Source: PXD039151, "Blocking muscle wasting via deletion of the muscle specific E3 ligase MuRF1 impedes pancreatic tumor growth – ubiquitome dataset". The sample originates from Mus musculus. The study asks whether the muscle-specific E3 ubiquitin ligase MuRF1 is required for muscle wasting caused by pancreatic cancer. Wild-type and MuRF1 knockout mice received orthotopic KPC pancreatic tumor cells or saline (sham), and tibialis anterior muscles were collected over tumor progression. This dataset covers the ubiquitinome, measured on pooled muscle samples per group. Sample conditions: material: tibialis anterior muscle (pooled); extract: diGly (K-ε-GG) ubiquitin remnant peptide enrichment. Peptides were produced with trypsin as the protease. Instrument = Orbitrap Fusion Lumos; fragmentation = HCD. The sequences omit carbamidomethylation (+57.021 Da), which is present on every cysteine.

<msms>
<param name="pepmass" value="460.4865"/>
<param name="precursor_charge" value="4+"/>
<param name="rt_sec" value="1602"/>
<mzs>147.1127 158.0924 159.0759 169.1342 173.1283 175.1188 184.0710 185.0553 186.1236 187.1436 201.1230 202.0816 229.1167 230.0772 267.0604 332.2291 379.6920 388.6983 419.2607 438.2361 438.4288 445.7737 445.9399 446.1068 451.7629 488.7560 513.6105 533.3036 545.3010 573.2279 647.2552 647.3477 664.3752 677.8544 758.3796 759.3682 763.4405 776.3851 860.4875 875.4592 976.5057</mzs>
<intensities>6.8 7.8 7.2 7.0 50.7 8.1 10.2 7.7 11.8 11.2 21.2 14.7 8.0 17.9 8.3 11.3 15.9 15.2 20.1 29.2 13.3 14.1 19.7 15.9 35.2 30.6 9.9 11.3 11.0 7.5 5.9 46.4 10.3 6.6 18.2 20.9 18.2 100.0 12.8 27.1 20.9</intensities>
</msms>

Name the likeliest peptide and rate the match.
  NDAGKYTLTVENNSGKK - 99%

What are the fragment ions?
y1 (147.1127), internal TV-CO (173.1283), internal GK (186.1236), internal TV (201.1230), a2 (202.0816), internal VE (229.1167), b2 (230.0772), y3 (332.2291), y7-H2O^2 (379.6920), y7^2 (388.6983), y4 (419.2607), y8^2 (438.2361), y9^2 (488.7560), y14^3 (513.6105), y5 (533.3036), y10^2 (545.3010), y6 (647.3477), y7-H2O (758.3796), y7-NH3 (759.3682), y7 (776.3851), y8 (875.4592), y9 (976.5057)

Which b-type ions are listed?
b2.